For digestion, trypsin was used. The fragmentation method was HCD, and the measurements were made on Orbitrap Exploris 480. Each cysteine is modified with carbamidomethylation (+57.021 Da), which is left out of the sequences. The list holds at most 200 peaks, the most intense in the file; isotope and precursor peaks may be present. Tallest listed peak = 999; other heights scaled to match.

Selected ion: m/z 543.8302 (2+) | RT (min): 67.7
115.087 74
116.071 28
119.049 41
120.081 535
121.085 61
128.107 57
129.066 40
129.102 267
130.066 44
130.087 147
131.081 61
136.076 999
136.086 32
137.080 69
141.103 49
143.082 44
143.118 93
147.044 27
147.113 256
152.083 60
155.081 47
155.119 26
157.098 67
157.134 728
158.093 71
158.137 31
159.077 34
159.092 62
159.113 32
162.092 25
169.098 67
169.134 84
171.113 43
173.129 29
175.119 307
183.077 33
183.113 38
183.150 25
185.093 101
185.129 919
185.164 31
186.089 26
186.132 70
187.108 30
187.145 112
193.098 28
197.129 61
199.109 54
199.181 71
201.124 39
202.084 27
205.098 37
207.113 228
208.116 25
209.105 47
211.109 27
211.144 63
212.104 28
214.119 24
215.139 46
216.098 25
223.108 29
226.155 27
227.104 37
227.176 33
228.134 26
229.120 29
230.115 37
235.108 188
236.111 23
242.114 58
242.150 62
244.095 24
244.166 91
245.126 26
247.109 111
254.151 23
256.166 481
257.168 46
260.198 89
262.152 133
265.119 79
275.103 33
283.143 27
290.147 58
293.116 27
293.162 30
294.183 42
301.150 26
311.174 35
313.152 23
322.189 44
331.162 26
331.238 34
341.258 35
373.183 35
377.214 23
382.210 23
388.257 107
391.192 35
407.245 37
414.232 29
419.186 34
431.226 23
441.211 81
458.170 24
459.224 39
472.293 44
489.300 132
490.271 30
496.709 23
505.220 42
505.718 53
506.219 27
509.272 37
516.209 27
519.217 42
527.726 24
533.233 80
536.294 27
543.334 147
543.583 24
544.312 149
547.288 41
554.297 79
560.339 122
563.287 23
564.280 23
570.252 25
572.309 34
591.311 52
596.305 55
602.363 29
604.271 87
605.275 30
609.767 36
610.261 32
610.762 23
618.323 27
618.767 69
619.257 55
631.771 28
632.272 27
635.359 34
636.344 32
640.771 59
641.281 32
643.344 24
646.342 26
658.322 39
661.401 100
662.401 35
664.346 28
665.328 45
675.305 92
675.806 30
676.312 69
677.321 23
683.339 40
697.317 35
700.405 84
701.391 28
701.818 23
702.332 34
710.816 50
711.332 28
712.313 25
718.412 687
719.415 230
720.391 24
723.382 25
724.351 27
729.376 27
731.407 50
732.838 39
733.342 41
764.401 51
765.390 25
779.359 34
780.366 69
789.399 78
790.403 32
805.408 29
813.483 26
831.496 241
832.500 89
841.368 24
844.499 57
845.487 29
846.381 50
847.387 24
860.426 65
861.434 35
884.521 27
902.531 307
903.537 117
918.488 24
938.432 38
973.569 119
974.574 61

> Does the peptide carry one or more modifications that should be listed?
No, none to report.

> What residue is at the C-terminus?
K = lysine.

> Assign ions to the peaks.
147.113: y1 +K
260.198: y2 +L
331.238: y3 +A
388.257: y4 +G
489.300: y5 +T
560.339: y6 +A
718.412: y8 +GT
831.496: y9 +L
902.531: y10 +A
973.569: y11 +A
185.129: b2 +LA
256.166: b3 +A
129.102: y1-H2O
130.087: y1-NH3
322.189: y7-H2O 2+
700.405: y8-H2O
701.391: y8-NH3
813.483: y9-H2O
407.245: y9-H2O 2+
884.521: y10-H2O
157.134: a2
212.104: internal GTA-H2O
230.115: internal GTA
242.150: internal ALG
301.150: internal ATGA
331.162: internal GTAT
158.137: a2 isotope
186.132: b2 isotope
257.168: b3 isotope
719.415: y8 isotope
832.500: y9 isotope
903.537: y10 isotope
974.574: y11 isotope

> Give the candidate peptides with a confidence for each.
LAALGTATGALK
Conf.: 99%

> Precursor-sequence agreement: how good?
A theoretical m/z of 543.8295 puts the error at +1.3 ppm.

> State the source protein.
Lethal giant larvae homologue 2 domain-containing protein (A0A8R2R4Y7), residues 83 to 94 (shared; other genes: 5).

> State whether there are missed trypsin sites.
The peptide contains none.